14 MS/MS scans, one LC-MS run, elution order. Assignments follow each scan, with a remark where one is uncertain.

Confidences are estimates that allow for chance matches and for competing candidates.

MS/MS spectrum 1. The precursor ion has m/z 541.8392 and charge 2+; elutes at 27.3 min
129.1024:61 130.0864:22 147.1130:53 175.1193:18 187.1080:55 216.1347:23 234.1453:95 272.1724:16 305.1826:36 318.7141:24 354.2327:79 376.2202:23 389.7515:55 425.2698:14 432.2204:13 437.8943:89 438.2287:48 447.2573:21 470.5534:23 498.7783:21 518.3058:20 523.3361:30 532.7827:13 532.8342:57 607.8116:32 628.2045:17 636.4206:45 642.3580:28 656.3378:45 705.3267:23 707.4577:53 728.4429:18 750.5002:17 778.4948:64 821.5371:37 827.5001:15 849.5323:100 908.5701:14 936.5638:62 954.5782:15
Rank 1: RVPVAIAAASK
Conf.: 0.99
Labelled peaks: y1-18 at 129.1024, y1-17 at 130.0864, y1 at 147.1130, y2-18 at 216.1347, y2 at 234.1453, y3 at 305.1826, b6^2 at 318.7141, b7^2 at 354.2327, y4 at 376.2202, b8^2 at 389.7515, b9^2 at 425.2698, y5 at 447.2573, b5 at 523.3361, precursor-18^2 at 532.8342, b6 at 636.4206, b7 at 707.4577, a8 at 750.5002, b8 at 778.4948, a9 at 821.5371, y9 at 827.5001, b9 at 849.5323, a10 at 908.5701, b10 at 936.5638

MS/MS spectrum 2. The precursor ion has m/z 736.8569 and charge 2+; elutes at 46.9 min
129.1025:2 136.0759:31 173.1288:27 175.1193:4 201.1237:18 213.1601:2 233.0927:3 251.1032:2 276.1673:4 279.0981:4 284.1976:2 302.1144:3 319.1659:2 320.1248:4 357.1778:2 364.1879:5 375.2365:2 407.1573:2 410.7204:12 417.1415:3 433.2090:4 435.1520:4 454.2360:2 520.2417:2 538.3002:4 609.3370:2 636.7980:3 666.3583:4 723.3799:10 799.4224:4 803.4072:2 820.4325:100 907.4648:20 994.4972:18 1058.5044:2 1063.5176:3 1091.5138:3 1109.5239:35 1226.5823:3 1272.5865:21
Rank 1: SLYS[+27.9949]SSPGGAYVTR
Conf.: 0.75
Runners-up: SLYSS[+27.9949]SPGGAYVTR (0.15)
The site of the modification is ambiguous.
Labelled peaks, assuming the first: imm Y at 136.0759, a2 at 173.1288, y1 at 175.1193, b2 at 201.1237, internal YS[+27.9949]-28 at 251.1032, y2 at 276.1673, internal YS[+27.9949] at 279.0981, b3 at 364.1879, y3 at 375.2365, y8^2 at 410.7204, y9^2 at 454.2360, y4 at 538.3002, y5 at 609.3370, y12^2 at 636.7980, y6 at 666.3583, y7 at 723.3799, y8-17 at 803.4072, y8 at 820.4325, y9 at 907.4648, y10 at 994.4972, y11-18 at 1091.5138, y11 at 1109.5239, y12 at 1272.5865

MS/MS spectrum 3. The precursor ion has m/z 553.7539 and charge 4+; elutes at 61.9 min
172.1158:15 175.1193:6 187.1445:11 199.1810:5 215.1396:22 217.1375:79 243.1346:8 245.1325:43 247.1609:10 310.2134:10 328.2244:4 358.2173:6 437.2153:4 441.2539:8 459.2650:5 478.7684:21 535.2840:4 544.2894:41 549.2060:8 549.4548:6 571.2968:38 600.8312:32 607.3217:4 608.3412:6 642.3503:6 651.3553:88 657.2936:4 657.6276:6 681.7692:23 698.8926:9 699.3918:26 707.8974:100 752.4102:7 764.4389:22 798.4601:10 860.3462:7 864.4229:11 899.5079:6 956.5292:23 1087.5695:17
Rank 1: IEWLESHQDADIEDFKAK, carrying a calcium ion in place of two protons (+37.947 Da) at an undetermined site
Conf.: 0.30
Labelled peaks: a2 at 215.1396, b2 at 243.1346, y4^2 at 247.1609, y5 at 608.3412, y16^3 at 657.2936, y16^3+i at 657.6276, b11^2 at 681.7692, b14^2 at 860.3462

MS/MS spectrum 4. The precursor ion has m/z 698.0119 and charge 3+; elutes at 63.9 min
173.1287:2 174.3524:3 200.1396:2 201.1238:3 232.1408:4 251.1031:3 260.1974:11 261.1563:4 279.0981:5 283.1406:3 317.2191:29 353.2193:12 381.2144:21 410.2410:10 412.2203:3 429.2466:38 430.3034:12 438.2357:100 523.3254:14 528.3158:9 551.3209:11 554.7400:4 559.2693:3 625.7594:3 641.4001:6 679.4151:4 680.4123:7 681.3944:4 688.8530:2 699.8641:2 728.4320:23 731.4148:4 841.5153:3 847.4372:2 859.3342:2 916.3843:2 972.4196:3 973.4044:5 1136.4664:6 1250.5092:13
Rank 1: YDIAGHSGDGYNISLVPANK as its M+1 isotope
Conf.: 0.99
Labelled peaks: a2 at 251.1031, y2 at 261.1563, b2 at 279.0981, internal PAN at 283.1406, y4-17 at 412.2203, y4 at 429.2466, y5 at 528.3158, b12^2 at 625.7594, y6 at 641.4001, y7 at 728.4320, y8 at 841.5153, b9 at 916.3843, b10 at 973.4044, b11 at 1136.4664, b12 at 1250.5092

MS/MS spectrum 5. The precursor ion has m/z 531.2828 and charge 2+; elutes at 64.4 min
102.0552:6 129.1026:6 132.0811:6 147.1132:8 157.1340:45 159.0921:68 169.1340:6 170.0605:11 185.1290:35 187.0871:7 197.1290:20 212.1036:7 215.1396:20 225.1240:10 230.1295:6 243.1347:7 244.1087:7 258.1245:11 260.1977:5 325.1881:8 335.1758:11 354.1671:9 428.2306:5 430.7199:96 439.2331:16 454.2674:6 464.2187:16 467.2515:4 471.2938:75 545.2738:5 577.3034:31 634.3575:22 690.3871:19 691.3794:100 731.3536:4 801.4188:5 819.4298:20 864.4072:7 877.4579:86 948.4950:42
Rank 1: ELEIIEGMK
Conf.: 0.99
Labelled peaks: a1 at 102.0552, y1-18 at 129.1026, y1 at 147.1132, a2 at 215.1396, b2-18 at 225.1240, b2 at 243.1347, y3 at 335.1758, b3-18 at 354.1671, y4 at 464.2187, b4-18 at 467.2515, y5 at 577.3034, y6 at 690.3871, y7-18 at 801.4188, y7 at 819.4298

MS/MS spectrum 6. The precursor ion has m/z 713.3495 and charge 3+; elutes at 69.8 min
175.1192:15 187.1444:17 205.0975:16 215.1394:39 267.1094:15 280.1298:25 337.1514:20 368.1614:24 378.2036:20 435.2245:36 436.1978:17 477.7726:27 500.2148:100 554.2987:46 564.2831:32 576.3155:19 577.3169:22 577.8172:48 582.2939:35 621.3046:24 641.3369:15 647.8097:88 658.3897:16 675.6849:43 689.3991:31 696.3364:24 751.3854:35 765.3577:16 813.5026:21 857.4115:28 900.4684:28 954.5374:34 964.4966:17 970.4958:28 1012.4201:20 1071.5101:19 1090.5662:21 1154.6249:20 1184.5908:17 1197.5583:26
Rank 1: VGIFSNQSVSS[+79.9663]PTLETVHR
Conf.: 0.15
Runners-up: VGIFSNQSVS[+79.9663]SPTLETVHR (0.15)
The site of the modification is ambiguous.
Labelled peaks, assuming the first: y1 at 175.1192, y5 at 641.3369

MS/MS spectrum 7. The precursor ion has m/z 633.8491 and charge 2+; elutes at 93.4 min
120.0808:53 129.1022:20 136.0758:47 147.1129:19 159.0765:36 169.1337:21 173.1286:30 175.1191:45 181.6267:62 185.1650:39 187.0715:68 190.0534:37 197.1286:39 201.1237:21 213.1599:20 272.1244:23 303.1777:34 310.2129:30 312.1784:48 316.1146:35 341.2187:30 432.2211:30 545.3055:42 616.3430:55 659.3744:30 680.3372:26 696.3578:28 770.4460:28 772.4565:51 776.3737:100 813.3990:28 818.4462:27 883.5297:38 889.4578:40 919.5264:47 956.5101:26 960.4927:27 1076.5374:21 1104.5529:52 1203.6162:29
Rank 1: LVQLADMLLNH
Conf.: 0.45
Labelled peaks: a2 at 185.1650, b2 at 213.1599, b3 at 341.2187, y7 at 813.3990

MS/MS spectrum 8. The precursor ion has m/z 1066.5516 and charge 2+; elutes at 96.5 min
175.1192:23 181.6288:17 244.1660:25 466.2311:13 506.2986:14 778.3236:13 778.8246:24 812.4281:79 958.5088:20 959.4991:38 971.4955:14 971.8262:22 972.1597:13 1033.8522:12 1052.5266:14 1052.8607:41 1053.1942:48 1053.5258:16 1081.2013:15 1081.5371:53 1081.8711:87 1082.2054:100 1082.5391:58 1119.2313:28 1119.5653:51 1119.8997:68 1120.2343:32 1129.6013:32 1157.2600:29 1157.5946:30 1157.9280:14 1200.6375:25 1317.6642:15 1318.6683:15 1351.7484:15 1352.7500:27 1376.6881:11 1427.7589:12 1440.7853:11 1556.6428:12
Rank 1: TLMSAEANLAGLFPPSEVQR as its M+1 isotope
Conf.: 0.90
Labelled peaks: y1 at 175.1192, y7 at 812.4281, y8 at 959.4991, y10 at 1129.6013, y11 at 1200.6375, y13 at 1427.7589

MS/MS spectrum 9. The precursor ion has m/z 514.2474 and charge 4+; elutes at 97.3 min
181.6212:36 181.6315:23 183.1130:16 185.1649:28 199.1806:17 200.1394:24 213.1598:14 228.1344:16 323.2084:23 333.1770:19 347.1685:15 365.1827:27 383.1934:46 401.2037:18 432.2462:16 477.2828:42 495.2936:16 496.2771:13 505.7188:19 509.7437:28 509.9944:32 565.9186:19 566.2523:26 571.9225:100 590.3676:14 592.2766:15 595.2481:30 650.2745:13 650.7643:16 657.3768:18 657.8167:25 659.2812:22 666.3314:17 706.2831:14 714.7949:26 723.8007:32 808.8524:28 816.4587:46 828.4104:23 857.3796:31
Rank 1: QVIPGLEQSLLDMC[+57.0215]VGEK with a calcium ion in place of two protons (+37.947 Da) (unlocalised)
Conf.: 0.90
Labelled peaks: internal VI-28 at 185.1649, a2 at 200.1394, internal VI at 213.1598, b2 at 228.1344, b3-18 at 323.2084, y3 at 333.1770, y4 at 432.2462, b5-18 at 477.2828, b5 at 495.2936, precursor-18^4 at 509.7437, precursor-17^4 at 509.9944, b6-18 at 590.3676, y5 at 592.2766, y10^2 at 595.2481, y11-18^2 at 650.2745, y11-17^2 at 650.7643, y11^2 at 659.2812, y12-18^2 at 714.7949, y12^2 at 723.8007, y14^2 at 808.8524, y15^2 at 857.3796

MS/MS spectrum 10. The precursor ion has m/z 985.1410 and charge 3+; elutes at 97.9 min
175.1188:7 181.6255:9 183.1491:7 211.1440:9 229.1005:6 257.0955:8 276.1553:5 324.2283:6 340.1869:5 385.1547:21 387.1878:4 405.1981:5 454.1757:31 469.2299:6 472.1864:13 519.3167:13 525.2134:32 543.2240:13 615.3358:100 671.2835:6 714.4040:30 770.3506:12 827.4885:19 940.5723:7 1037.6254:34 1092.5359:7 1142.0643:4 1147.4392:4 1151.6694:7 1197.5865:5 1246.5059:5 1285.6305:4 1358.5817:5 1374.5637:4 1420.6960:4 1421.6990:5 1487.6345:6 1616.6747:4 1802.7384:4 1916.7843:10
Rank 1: C[+39.9949]LQSAQVDDTKEEEGENPLLVPLEEK
Conf.: 0.75
Labelled peaks: internal PL-28 at 183.1491, internal PL at 211.1440, a2 at 229.1005, b2 at 257.0955, y2 at 276.1553, internal PLL at 324.2283, internal PLE at 340.1869, b3 at 385.1547, y3-18 at 387.1878, y3 at 405.1981, b4-18 at 454.1757, internal PLEE at 469.2299, b4 at 472.1864, y9^2 at 519.3167, b5-18 at 525.2134, b5 at 543.2240, y5 at 615.3358, b6 at 671.2835, y6 at 714.4040, b7 at 770.3506, y7 at 827.4885, y8 at 940.5723, y9 at 1037.6254, y19^2 at 1092.5359, y20^2 at 1142.0643, y10 at 1151.6694, y21-17^2 at 1197.5865, b12 at 1358.5817, b13 at 1487.6345, b14 at 1616.6747, b16 at 1802.7384, b17 at 1916.7843

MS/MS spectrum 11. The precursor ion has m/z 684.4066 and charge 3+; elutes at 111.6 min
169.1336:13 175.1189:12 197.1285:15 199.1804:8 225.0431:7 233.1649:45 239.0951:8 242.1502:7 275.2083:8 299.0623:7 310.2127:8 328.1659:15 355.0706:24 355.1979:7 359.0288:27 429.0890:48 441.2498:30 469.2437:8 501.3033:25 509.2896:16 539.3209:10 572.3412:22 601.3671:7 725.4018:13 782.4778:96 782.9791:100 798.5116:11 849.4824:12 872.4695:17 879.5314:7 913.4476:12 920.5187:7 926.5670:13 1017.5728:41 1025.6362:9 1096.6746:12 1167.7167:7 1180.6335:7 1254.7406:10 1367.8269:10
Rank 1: EPFIPVLSAAVQLIAPEKK as its M+1 isotope
Conf.: 0.99
Labelled peaks: y4-18^2 at 242.1502, y2 at 275.2083, internal IPV at 310.2127, internal PEK at 355.1979, b4-18 at 469.2437, y4 at 501.3033, internal PVLSAA at 539.3209, y5 at 572.3412, y15^2 at 782.4778, y15^2+i at 782.9791, y7 at 798.5116, y8 at 926.5670, y9 at 1025.6362, y10 at 1096.6746, y11 at 1167.7167, y12 at 1254.7406, y13 at 1367.8269

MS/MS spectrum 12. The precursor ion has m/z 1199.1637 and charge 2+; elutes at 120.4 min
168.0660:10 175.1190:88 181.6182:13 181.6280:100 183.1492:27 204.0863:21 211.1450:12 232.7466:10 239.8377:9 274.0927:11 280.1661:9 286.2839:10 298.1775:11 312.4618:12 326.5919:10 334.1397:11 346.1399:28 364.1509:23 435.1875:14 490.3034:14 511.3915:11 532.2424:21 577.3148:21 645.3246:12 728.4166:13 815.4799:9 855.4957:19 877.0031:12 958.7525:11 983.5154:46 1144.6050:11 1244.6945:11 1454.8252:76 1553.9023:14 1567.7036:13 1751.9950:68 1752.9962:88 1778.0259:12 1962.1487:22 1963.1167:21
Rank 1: EYAAPIPTVPLEFLPEEIVLR as its M+1 isotope
Conf.: 0.90
Labelled peaks: y1 at 175.1190, internal PI-28 at 183.1492, internal PI at 211.1450, internal PTV-18 at 280.1661, internal PTV at 298.1775, b3-18 at 346.1399, b3 at 364.1509, b4 at 435.1875, b5 at 532.2424, b6 at 645.3246, y7 at 855.4957, y10 at 1244.6945, y12 at 1454.8252, y13 at 1553.9023, y15 at 1751.9950, y15+i at 1752.9962, y17 at 1962.1487

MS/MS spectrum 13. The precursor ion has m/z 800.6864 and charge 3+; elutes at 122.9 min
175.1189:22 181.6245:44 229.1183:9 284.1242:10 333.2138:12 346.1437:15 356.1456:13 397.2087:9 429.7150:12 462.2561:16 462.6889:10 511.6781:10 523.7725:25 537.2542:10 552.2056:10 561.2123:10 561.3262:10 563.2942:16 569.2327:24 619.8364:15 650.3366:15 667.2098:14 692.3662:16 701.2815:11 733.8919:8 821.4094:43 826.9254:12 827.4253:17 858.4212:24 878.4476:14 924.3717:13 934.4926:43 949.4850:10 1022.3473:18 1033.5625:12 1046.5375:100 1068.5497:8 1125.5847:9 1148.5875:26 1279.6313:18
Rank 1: QQDS[+79.9663]QPEEVMDVLEMVESVK
Conf.: 0.80
Labelled peaks: y3 at 333.2138, internal VMD at 346.1437, internal PEE at 356.1456, y4 at 462.2561, y5 at 561.3262, b5-98 at 569.2327, b5 at 667.2098, y6 at 692.3662, internal PEEVMD at 701.2815, y7 at 821.4094, y15-18^2 at 858.4212, b8-98 at 924.3717, y8 at 934.4926, b8 at 1022.3473, y9 at 1033.5625, y10 at 1148.5875, y11 at 1279.6313

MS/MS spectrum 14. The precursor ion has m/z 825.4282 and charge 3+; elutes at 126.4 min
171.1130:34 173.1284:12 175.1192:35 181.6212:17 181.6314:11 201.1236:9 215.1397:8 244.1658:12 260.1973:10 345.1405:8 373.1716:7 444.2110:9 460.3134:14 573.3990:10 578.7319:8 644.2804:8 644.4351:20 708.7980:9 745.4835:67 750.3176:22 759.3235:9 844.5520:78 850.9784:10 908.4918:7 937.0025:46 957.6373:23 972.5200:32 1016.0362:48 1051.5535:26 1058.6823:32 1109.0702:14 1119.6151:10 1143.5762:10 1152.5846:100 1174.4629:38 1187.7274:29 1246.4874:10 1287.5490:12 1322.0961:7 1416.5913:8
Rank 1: AVSDASAGDYGSAIETLVTAISLIK + a sodium ion in place of a proton (+21.982 Da) (site open)
Conf.: 0.90
Labelled peaks: b2 at 171.1130, internal VT-28 at 173.1284, internal VT at 201.1236, internal TL at 215.1397, y2 at 260.1973, internal DASA at 345.1405, b4 at 373.1716, b5 at 444.2110, y4 at 460.3134, y5 at 573.3990, y6 at 644.4351, y7 at 745.4835, y8 at 844.5520, y17^2 at 908.4918, y18^2 at 937.0025, y9 at 957.6373, y19^2 at 972.5200, y20^2 at 1016.0362, y21^2 at 1051.5535, y10 at 1058.6823, y22^2 at 1109.0702, y23-18^2 at 1143.5762, y23^2 at 1152.5846, b13 at 1174.4629, y11 at 1187.7274, b14 at 1287.5490, b15 at 1416.5913

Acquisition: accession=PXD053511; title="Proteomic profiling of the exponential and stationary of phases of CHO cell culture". Organism: Cricetulus griseus. A non-antibody-producing CHO-K1GS cell line was grown in shake flasks to compare the proteome of exponential and stationary growth phases. Cells were harvested at 96 h (exponential, n = 4 flasks) and at 168 h (stationary, n = 4 flasks) after seeding. Recorded for this sample: strain: CHO-K1GS (non-antibody producing); material: cell pellet; medium: CD FortiCHO with 4 mM L-glutamine; treatment: cycloheximide before harvest; dose: 100 µg/ml for 5 min; time: 96 h (exponential phase). Proteolysis: trypsin. Spectra were recorded on Orbitrap Eclipse using HCD fragmentation.